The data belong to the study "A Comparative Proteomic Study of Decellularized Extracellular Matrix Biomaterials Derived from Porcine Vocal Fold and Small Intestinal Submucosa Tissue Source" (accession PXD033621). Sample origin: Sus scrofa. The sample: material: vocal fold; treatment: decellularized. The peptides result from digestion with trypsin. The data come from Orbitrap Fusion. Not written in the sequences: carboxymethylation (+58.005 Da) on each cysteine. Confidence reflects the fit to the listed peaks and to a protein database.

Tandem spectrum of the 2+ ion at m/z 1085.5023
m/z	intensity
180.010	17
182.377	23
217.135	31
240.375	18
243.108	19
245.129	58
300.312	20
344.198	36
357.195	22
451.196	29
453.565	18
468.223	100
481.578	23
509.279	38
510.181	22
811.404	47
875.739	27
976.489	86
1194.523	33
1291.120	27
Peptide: NTENFLKECGEKLSQEDK
Est. probability: 0.60
Assignments: b(8) (976.489), b(10) (1194.523)